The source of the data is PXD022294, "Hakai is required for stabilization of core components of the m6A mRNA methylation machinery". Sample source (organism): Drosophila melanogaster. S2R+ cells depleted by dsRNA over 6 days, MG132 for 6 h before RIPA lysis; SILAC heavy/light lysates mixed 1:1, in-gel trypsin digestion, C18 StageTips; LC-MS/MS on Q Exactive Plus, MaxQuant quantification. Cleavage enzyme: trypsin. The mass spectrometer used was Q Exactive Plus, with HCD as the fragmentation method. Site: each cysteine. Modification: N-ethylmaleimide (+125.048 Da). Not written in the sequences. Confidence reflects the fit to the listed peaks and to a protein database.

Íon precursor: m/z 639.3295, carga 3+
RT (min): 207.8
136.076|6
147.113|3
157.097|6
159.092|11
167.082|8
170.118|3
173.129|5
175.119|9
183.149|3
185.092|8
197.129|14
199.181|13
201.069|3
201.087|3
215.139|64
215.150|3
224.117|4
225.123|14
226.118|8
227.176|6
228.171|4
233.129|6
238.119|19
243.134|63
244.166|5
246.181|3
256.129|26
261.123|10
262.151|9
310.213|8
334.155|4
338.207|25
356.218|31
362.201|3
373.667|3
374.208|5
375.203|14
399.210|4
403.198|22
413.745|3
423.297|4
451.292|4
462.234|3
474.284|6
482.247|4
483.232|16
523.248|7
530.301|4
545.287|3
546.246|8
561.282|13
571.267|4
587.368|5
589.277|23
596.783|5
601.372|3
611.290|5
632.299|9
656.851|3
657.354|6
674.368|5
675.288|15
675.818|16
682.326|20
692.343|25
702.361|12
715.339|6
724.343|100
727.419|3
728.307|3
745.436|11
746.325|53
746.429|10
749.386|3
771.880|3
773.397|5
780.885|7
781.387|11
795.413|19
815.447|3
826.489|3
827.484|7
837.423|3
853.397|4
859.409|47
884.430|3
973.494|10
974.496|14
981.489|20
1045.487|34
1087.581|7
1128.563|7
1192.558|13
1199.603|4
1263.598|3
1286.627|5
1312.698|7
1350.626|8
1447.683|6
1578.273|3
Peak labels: internal PS-CO at 157.10, immonium W at 159.09, internal PS-H2O at 167.08, y1 at 175.12, internal PS at 185.09, internal LL-CO at 199.18, internal AE at 201.09, a2 at 215.14, b2-H2O at 225.12, internal LL at 227.18, internal PSA-H2O at 238.12, b2 at 243.13, internal PSA at 256.13, y2 at 262.15, internal FW at 334.16, b3-H2O at 338.21, b3 at 356.22, y6^2 at 373.67, y3 at 399.21, internal PSAF at 403.20, b4-H2O at 451.29, y4-CH4SO at 482.25, y8^2 at 523.25, y4 at 546.25, internal PSAFW at 589.28, y9^2 at 596.78, y5-CH4SO at 611.29, y10^2 at 632.30, y5 at 675.29, y11^2 at 675.82, y6-CH4SO at 682.33, y12-CH4SO^2 at 692.34, internal PSAFWI at 702.36, y12-H2O^2 at 715.34, y12^2 at 724.34, y6 at 746.33, y13-H2O^2 at 771.88, y13^2 at 780.89, y13^2 13C at 781.39, y7-CH4SO at 795.41, y14^2 at 837.42, y7 at 859.41, y8-CH4SO at 981.49, y8 at 1045.49, y9-CH4SO at 1128.56, y9 at 1192.56, y10-CH4SO at 1199.60, y10 at 1263.60, y11-CH4SO at 1286.63, y11 at 1350.63, y12 at 1447.68
Shortlist:
1. ELLLPSAFWIAEM(+15.99)HSR | almost certain, 99%
Modifications: oxidation on M13
Elemental formula: C88H134N22O24S
Monoisotopic mass: 1914.9662 Da
Explained intensity: 75%
Bond coverage: 14 of 15
From protein: GH16847p (Tbc1d8-9, Q9VP46)
Position in protein: 7-22
Protein's organism: Drosophila melanogaster
Precursor neutral mass: 1914.967 Da
Stretches of unproven order: E1-L2